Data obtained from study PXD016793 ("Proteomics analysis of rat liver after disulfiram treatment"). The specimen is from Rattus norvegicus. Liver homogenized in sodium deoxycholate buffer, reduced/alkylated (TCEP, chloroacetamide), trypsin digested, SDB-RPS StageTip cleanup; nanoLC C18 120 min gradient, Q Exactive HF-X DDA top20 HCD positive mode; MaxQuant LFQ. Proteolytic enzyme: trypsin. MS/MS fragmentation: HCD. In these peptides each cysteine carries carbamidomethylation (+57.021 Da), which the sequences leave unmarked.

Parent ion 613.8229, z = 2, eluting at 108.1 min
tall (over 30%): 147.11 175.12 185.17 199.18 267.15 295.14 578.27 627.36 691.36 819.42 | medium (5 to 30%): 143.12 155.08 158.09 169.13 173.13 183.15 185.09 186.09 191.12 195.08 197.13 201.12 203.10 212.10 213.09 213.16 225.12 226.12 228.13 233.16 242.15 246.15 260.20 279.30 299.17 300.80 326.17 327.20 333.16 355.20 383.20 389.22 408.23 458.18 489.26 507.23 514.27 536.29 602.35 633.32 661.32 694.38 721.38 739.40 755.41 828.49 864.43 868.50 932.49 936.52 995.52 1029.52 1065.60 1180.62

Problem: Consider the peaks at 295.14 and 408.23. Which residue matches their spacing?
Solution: The interval measures 113.09 and matches leucine or isoleucine (L/I), residue mass 113.08.

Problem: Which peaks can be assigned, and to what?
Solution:
- a2, 267.15
- b2, 295.14
- y6, 691.36
- y7, 819.42
- y6-CH4SO, 627.36
- y5, 578.27
- y1, 175.12
- y1-NH3, 158.09
- y5-CH4SO, 514.27
- y8-CH4SO, 868.50
- y8, 932.49
- y4, 507.23
- b3, 408.23
- y2, 246.15
- int FLQ, 389.22
- int LAN, 299.17
- b4, 536.29

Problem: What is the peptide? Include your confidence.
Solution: FFLQLANM(ox)AR
ID confidence: 99%

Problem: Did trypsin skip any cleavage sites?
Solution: Missed sites: 0.

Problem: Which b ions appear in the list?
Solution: b2, b3 and b4.